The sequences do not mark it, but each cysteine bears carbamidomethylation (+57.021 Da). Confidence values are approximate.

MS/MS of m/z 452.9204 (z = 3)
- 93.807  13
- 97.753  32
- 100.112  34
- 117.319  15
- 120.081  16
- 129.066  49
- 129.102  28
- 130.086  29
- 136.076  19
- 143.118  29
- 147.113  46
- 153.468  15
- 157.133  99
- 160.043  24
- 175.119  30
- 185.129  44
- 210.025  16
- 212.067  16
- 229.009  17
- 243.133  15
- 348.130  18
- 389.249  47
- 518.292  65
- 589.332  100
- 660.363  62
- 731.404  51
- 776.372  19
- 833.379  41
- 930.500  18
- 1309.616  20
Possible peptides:
  AIIEAQAAAETIR	0.99
Modifications: none
Chemical formula: C58H101N17O20
Monoisotopic mass: 1355.7409 Da
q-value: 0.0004
Source protein: Flotillin (SAMN05444388_10855, A0A1M5R9L7)
Protein positions: 354-366
Neutral mass: 1355.739 Da
Order not fixed by the main ion series: A1-I2, I3-E4, A5-Q6, T11-I12
Fragment matches:
a2 157.133
y1 175.119
b2 185.129
int. IE 243.133
y3 389.249
y4 518.292
y5 589.332
y6 660.363
y7 731.404
y9 930.500

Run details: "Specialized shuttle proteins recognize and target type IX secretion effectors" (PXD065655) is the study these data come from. Source organism: Flavobacterium johnsoniae. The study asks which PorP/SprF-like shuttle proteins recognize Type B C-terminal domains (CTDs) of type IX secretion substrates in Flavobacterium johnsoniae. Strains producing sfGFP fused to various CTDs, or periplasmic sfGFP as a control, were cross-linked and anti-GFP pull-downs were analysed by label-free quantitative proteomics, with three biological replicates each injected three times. Sample conditions: strain: CJ1827 (streptomycin-resistant derivative of ATCC 17061); material: cell lysate; medium: Casitone Yeast Extract (CYE); extract: anti-GFP co-immunoprecipitation after DSSO cross-linking. Proteolytic enzyme: trypsin. The instrument used was Q Exactive Plus. Note that fragments of known charge are reported as if singly charged.